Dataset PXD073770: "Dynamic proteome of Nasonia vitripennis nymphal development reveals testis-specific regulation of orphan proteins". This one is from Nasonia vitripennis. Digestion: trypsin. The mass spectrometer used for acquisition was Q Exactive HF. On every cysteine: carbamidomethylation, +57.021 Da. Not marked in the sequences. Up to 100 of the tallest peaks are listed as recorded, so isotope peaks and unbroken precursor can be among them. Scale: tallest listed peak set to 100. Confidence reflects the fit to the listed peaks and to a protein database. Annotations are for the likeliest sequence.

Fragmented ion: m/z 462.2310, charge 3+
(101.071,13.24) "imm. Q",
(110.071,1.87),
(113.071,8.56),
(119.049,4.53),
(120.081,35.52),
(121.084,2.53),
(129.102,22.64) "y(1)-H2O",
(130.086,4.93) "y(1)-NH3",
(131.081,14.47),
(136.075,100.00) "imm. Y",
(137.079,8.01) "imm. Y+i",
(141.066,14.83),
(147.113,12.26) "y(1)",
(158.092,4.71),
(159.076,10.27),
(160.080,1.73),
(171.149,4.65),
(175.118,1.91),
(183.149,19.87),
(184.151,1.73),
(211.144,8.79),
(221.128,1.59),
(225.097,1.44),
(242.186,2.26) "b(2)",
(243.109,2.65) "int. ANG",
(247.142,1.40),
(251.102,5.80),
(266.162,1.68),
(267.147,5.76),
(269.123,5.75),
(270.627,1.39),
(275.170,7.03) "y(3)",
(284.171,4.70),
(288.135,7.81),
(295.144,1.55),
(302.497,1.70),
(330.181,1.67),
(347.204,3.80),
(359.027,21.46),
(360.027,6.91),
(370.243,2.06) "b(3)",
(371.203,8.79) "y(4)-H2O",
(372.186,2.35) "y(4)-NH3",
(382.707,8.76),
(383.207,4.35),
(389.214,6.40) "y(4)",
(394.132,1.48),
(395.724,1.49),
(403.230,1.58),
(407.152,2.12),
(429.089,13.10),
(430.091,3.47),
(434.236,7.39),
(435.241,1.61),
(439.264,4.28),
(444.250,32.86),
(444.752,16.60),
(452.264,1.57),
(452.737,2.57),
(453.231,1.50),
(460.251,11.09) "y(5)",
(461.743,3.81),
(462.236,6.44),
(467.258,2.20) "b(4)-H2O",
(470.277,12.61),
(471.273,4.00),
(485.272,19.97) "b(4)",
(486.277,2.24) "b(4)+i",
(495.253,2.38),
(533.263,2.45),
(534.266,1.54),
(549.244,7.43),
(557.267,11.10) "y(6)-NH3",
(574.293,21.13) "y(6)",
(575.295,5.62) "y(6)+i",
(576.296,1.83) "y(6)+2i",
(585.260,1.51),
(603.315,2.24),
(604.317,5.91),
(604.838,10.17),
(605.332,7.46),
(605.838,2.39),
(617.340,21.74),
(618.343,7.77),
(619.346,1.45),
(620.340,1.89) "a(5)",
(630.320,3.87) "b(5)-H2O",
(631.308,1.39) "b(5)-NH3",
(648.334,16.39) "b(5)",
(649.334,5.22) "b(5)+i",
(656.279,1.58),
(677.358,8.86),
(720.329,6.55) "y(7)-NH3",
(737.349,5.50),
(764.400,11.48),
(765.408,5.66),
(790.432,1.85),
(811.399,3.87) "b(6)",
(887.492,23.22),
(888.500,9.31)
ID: KLQDYYNANGAK 0.90
Mods: none
Elemental formula: C61H93N17O20
Calculated monoisotopic mass: 1383.6783 Da
Precursor error: -5.1 ppm
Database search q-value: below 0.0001
Order not shown by the fragments: K1-L2, G10-A11